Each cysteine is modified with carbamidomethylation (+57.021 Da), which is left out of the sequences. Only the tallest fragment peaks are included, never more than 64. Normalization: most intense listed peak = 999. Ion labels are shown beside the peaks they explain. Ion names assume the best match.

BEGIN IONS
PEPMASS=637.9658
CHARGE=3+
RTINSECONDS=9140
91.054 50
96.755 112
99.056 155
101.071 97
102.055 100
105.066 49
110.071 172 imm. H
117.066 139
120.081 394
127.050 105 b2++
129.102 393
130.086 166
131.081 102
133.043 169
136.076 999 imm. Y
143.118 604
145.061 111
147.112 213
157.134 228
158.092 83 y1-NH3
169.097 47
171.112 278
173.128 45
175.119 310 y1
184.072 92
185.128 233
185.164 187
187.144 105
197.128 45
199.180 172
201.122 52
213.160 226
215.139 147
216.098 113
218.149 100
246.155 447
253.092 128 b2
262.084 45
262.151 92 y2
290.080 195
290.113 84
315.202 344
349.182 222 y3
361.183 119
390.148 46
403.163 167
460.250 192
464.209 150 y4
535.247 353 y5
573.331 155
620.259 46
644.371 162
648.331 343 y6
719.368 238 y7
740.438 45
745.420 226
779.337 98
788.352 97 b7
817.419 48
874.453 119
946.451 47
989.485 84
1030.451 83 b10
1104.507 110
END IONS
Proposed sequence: DHTLGTYAGNYALADSSR - very strong
Precursor error: -0.2 ppm
Backbone bonds with an ion: 10 of 17
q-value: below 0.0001
Measured neutral mass: 1910.876 Da

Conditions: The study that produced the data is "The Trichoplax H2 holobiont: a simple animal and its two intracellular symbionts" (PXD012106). Sample species: Trichoplax sp. H2. The sample: material: whole animals. Digestion enzyme: trypsin. Precursors were fragmented using HCD; instrument: Q Exactive.